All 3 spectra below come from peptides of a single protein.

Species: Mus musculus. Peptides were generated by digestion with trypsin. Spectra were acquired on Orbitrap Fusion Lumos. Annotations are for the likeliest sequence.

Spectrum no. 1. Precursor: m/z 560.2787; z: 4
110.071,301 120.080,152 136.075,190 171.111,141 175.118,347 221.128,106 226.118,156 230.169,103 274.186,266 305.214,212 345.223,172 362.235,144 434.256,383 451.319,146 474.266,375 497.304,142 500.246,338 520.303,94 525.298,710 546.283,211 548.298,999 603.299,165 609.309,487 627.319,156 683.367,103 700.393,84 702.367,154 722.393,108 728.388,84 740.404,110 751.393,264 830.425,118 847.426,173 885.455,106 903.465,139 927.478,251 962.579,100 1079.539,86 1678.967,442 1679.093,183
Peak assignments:
mz,ion
175.12,y1 +R
345.22,y3 +VA
474.27,y4 +E
627.32,y5 +H[Oxidation]
740.40,y6 +L
903.47,y7 +Y
434.26,b1 +[TMTpro]-E
548.30,b2 +N
609.31,y5-H2O
722.39,y6-H2O
885.46,y7-H2O
1079.54,y9-H2O
728.39,b4-H2O
830.43,b5-NH3
520.30,a2
171.11,internal VA
110.07,imm. H
120.08,imm. F
136.08,imm. Y
305.21,tag ion
Peptide call: [TMTpro]-ENPTTFM[Oxidation]GHYLH[Oxidation]EVAR
Conf.: 0.85
Alternative assignments: -

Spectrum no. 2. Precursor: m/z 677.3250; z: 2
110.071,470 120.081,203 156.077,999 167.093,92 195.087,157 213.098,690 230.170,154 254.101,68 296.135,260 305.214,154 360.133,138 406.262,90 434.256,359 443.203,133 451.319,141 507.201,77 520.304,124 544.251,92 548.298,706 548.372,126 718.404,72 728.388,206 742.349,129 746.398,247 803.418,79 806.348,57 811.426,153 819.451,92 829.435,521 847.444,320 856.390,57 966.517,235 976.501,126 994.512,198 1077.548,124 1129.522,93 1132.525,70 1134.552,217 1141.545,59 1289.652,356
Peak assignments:
mz,ion
156.08,y1 +H
213.10,y2 +G
360.13,y3 +M[Oxidation]
507.20,y4 +F
254.10,y4 2+
806.35,y7 +PTT
434.26,b1 +[TMTpro]-E
548.30,b2 +N
746.40,b4 +PT
847.44,b5 +T
994.51,b6 +F
1141.55,b7 +M[Oxidation]
195.09,y2-H2O
296.14,y3-CH4SO
443.20,y4-CH4SO
544.25,y5-CH4SO
742.35,y7-CH4SO
856.39,y8-CH4SO
728.39,b4-H2O
829.44,b5-H2O
976.50,b6-H2O
1077.55,b7-CH4SO
406.26,a1
520.30,a2
718.40,a4
819.45,a5
966.52,a6
110.07,imm. H
120.08,imm. F
305.21,tag ion
Peptide call: [TMTpro]-ENPTTFM[Oxidation]GH
Conf.: 0.99
Alternative assignments: -

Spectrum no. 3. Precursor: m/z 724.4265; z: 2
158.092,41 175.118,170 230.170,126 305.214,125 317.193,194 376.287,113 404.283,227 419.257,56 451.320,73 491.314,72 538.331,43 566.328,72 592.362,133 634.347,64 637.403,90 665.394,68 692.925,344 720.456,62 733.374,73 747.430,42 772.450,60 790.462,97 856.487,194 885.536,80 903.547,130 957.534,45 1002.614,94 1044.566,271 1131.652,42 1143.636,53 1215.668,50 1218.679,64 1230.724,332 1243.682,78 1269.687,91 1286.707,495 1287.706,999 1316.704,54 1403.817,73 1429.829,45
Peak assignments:
mz,ion
175.12,y1 +R
317.19,y3 +AA
856.49,y8
957.53,y9 +T
1044.57,y10 +S
404.28,b1 +[TMTpro]-V
491.31,b2 +S
592.36,b3 +T
790.46,b5 +PT
903.55,b6 +L
1002.61,b7 +V
1131.65,b8 +E
158.09,y1-NH3
772.45,b5-H2O
885.54,b6-H2O
376.29,a1
305.21,tag ion
Peptide call: [TMTpro]-VSTPTLVEAAR
Conf.: 0.99
Alternative assignments: -

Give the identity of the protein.
Albumin (Alb, P07724).

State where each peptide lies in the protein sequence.
ENPTTFMGH (153-161), ENPTTFMGHYLHEVAR (153-168), VSTPTLVEAAR (442-452).

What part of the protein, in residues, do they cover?
The protein has 608 residues and they cover 27 of them (4%).